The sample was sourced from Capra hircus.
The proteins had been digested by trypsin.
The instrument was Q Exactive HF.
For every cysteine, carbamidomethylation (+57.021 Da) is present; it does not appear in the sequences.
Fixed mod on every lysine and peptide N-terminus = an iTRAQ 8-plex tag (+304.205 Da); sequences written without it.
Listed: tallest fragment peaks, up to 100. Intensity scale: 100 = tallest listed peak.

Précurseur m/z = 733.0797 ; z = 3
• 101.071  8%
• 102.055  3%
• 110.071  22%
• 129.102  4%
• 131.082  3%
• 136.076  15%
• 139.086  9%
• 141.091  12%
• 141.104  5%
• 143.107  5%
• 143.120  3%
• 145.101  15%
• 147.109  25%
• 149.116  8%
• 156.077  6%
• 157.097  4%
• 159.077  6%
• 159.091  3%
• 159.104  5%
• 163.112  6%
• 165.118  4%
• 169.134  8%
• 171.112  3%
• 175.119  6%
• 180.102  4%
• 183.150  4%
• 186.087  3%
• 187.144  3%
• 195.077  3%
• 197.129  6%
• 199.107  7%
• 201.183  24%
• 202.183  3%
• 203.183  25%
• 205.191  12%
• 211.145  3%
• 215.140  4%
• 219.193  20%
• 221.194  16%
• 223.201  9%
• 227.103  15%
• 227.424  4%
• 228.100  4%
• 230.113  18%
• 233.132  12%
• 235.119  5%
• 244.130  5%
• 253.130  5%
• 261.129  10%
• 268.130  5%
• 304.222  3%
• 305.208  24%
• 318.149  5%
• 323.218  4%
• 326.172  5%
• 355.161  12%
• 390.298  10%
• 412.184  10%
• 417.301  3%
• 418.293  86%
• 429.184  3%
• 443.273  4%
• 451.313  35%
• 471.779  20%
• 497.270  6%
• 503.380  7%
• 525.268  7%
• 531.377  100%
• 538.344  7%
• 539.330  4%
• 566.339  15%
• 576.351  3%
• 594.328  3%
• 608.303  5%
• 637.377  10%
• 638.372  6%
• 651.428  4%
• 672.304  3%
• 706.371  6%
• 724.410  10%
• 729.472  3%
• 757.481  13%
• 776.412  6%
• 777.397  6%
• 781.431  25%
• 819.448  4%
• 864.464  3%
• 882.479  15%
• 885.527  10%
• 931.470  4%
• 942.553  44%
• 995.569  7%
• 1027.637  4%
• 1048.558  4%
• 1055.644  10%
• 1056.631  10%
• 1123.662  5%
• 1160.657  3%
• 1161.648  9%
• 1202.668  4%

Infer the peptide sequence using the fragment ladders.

Precursor m/z = 733.0797, charge = 3+, neutral mass = 2196.217 Da.

The y ions, taken from the C-terminus, build up from water plus a proton (19.018):
y1 451.313: +432.295 = K(+304.21)
y2 566.339: +115.026 = D
y3 637.377: +71.038 = A
y4 724.410: +87.033 = S
y5 781.431: +57.021 = G
y6 882.479: +101.048 = T
y7 995.569: +113.090 = L/I
From the last y ion to the intact peptide (MH+): 1201.66 = a stretch that the mass alone does not identify

b ions read from the N-terminal end; the starting point is a proton (1.007):
b1 418.293: +417.286 = L/I with the terminal +304.21
b2 531.377: +113.084 = L/I
b4 757.481: +226.104 = perhaps E + P (order unknown)
b5 885.527: +128.046 = Q
b6 942.553: +57.026 = G
b7 1055.644: +113.091 = L/I
b8 1202.668: +147.024 = M(+15.99)

That gives LL{226.104}QGLM(ox)LTGSADK; these steps do not settle the rest. I and L are not distinguished.

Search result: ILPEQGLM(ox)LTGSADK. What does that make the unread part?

- PE: calculated 226.095, observed 226.104
Whole peptide: calculated 2196.229 Da, measured 2196.217.

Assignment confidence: secure
Peak labels: Q immonium = 101.07, E immonium = 102.06, internal-PEQ = 355.16, a1 = 390.30, internal-PEQG = 412.18, b1 = 418.29, y1 = 451.31, a2 = 503.38, internal-PEQGL = 525.27, b2 = 531.38, y2 = 566.34, y3 = 637.38, y4 = 724.41, a4 = 729.47, b4 = 757.48, y12-H2O 2+ = 776.41, y5 = 781.43, y6-H2O = 864.46, y6 = 882.48, b5 = 885.53, b6 = 942.55, y7 = 995.57, a7 = 1027.64, b7 = 1055.64, b8 = 1202.67